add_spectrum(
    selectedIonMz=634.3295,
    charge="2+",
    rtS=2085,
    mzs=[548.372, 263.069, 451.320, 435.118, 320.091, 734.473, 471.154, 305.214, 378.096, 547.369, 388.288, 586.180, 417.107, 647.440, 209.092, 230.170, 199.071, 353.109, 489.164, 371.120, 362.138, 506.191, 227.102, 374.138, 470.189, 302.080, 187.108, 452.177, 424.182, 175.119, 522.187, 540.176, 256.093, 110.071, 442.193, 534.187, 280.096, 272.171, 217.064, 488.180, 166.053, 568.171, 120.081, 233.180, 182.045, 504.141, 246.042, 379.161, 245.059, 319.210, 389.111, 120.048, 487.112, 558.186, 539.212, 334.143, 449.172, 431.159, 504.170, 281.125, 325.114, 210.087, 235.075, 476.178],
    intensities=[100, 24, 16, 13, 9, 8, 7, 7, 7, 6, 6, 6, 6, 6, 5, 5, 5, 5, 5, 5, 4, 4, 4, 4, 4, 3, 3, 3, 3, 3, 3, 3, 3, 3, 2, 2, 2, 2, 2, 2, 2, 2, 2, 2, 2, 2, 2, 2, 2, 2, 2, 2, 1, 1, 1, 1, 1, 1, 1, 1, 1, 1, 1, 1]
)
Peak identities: y1 (451.32), y2 (548.37), y3 (647.44), y4 (734.47), b3 (320.09), b4 (435.12), b5 (534.19), b3-CH4SO (256.09), b3-H2O (302.08), b4-CH4SO (371.12), b4-H2O (417.11), b5-CH4SO (470.19), a5 (506.19), int VS (187.11), int DM[Oxidation]-CO (235.08), int DM[Oxidation] (263.07), int M[Oxidation]DV (362.14), int DM[Oxidation]D (378.10), int M[Oxidation]DVS (449.17), cleaved tag (305.21)
Proposed peptide: GDM[Oxidation]DVSVPK[TMTpro]
Reliability: high
PTMs: oxidation on M3 and a TMTpro tag on K9
Chemical formula: C47[13C]7H91N11[15N]2O19S
Calculated monoisotopic mass: 1266.6450 Da
Explained intensity: 65%
Residues the ladder does not order: G1-M3

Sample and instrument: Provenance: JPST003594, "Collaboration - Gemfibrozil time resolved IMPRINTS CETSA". Sampled organism(s): Homo sapiens. Digestion enzyme: trypsin. The peptide ions were fragmented by HCD; the mass spectrometer was Q Exactive.